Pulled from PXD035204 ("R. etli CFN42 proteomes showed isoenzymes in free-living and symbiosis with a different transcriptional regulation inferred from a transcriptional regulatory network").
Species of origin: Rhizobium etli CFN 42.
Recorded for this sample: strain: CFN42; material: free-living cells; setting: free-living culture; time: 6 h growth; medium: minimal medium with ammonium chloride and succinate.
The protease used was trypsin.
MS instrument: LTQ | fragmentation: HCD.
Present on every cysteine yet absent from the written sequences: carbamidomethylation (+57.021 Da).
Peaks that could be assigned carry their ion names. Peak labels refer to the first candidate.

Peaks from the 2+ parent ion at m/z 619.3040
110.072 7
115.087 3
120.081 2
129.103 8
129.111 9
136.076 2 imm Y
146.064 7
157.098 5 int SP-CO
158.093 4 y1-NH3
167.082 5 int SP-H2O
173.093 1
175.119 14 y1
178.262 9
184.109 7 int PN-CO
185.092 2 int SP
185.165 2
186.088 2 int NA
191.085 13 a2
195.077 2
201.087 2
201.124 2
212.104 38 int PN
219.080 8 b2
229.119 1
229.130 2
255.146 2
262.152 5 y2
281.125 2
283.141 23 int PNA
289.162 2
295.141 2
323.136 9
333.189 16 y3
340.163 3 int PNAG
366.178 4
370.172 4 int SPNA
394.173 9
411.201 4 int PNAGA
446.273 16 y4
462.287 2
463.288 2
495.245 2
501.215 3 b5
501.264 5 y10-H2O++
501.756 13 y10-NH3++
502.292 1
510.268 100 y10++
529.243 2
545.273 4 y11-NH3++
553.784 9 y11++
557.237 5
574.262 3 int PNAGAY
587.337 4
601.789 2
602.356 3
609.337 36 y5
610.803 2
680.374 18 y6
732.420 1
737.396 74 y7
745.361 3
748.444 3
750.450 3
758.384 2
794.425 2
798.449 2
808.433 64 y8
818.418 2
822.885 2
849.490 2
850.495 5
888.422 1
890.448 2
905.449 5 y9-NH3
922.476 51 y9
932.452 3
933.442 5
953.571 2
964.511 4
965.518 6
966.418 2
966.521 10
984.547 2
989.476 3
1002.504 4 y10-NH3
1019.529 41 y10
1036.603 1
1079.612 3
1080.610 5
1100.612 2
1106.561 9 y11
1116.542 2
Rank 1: MSPNAGAYIASR
Est. probability: 0.99
PTMs: none
Theoretical neutral mass: 1236.5921 Da
Precursor mass error: +1.1 ppm
Matched intensity: 76%
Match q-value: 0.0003
Neutral mass: 1236.593 Da